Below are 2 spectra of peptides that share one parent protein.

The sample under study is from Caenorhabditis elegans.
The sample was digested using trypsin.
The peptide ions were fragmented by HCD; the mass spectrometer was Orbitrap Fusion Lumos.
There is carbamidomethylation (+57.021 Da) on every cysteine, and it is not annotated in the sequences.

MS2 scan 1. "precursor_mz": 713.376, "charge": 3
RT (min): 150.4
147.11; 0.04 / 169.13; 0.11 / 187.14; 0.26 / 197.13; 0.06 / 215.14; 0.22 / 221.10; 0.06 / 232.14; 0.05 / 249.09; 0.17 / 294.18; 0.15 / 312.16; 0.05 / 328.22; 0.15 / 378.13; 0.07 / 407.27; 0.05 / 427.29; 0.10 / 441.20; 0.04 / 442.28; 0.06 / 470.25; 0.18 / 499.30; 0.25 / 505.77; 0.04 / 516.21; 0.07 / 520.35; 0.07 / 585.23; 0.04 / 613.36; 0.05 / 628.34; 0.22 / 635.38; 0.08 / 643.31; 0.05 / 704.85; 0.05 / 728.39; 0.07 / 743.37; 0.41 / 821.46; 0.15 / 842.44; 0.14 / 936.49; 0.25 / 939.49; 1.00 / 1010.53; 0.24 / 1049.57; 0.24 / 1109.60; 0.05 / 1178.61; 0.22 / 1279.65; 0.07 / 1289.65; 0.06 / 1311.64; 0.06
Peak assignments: 232.14 is y2 +GR; 442.28 is y4 +PI; 499.30 is y5 +G; 628.34 is y6 +E; 743.37 is y7 +D; 842.44 is y8 +V; 939.49 is y9 +P; 470.25 is y9^2; 1010.53 is y10 +A; 505.77 is y10^2; 1109.60 is y11 +V; 215.14 is b2 +TI; 328.22 is b3 +L; 427.29 is b4 +V; 728.39 is b6 +WD; 1178.61 is y12-18; 197.13 is b2-18; 187.14 is a2; 312.16 is int. PVD; 441.20 is int. PVDE; 516.21 is int. WDVD
Peptide: TILVWDVDSVAPVDEGPIGR, 0.99

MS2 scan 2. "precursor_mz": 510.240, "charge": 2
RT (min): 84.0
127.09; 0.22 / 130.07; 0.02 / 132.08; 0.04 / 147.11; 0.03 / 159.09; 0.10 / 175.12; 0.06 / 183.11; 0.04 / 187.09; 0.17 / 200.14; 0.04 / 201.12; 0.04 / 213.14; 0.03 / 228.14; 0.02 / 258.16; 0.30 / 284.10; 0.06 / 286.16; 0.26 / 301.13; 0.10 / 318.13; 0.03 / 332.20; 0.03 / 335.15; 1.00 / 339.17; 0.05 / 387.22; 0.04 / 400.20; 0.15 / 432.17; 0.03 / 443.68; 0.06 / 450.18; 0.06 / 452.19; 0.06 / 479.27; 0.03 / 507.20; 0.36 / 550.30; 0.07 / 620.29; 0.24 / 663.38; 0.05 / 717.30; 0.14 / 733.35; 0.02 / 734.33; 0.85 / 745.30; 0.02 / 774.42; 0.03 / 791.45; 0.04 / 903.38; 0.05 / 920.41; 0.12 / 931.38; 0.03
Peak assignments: 175.12 is y1 +R; 335.15 is y2 +C; 450.18 is y3 +N(deam); 507.20 is y4 +G; 620.29 is y5 +L; 734.33 is y6 +N; 920.41 is y7 +W; 286.16 is b2 +VW; 400.20 is b3 +N; 318.13 is y2-17; 432.17 is y3-18; 717.30 is y6-17; 903.38 is y7-17; 452.19 is y7-17^2; 258.16 is a2; 200.14 is int. NL-28; 228.14 is int. NL; 301.13 is int. WN; 159.09 is immonium W
Peptide: VWNLGN(deam)CR, 0.99

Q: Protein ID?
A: Small ribosomal subunit protein RACK1 (rack-1, Q21215).

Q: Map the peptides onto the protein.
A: TILVWDVDSVAPVDEGPIGR (41-60), VWNLGNCR (182-189).

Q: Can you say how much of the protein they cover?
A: They account for 28 of the protein's 325 residues (9%).